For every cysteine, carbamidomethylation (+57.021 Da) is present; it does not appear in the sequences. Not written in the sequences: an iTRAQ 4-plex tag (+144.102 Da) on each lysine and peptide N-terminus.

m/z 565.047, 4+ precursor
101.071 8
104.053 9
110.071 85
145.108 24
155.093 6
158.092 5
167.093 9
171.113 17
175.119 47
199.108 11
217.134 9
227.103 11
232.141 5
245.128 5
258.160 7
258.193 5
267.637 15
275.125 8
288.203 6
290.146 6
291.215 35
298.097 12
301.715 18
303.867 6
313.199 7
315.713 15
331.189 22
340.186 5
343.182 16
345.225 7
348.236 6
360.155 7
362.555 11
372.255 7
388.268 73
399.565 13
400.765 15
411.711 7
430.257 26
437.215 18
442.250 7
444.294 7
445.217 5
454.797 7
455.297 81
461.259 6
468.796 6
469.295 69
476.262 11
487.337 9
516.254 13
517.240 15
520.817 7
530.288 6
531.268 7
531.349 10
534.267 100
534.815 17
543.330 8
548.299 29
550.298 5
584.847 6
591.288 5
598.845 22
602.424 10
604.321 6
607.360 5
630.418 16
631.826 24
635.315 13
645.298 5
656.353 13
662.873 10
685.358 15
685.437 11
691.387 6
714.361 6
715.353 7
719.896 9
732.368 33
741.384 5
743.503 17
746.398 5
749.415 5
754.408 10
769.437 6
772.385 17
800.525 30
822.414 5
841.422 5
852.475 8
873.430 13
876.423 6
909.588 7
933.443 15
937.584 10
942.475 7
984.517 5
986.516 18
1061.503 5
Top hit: KNVLGHMQQGGSPTPFDR
Confidence: 99%
Close rivals: none found
Mods: only the fixed ones | Theoretical neutral mass: 2256.1677 Da | Explained intensity: 54% | Cleavages seen: 16 of 17 | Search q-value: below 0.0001 | Taxon: Mus musculus
Fragment annotation:
Q immonium: 101.071
M immonium: 104.053
H immonium: 110.071
intact tag: 145.108
y1-17: 158.092
LG internal: 171.113
y1: 175.119
PT internal: 199.108
PF-28 internal: 217.134
PF internal: 245.128
y4^2: 267.637
y2: 290.146
b6^3: 313.199
b3^2: 315.713
PFD internal: 360.155
b4^2: 372.255
b8^3: 399.565
b5^2: 400.765
y3: 437.215
b9^3: 442.250
b10^3: 461.259
b6^2: 469.295
y4-18: 516.254
y4-17: 517.240
b2: 531.349
y4: 534.267
b7^2: 534.815
b8^2: 598.845
a3: 602.424
b3: 630.418
y5: 635.315
b9^2: 662.873
b10^2: 691.387
y6-18: 714.361
b11^2: 719.896
y6: 732.368
b4: 743.503
b12-18^2: 754.408
b5: 800.525
y8: 876.423
a6: 909.588
y9: 933.443
b6: 937.584
b16^2: 984.517
y10: 1061.503

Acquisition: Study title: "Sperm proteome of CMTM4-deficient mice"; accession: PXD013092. The material is from Mus musculus. Experimental condition: material: sperm; itraq mix: Cmtm4 knockout and wild type. The proteins underwent trypsin digestion. The instrument in this experiment was Q Exactive.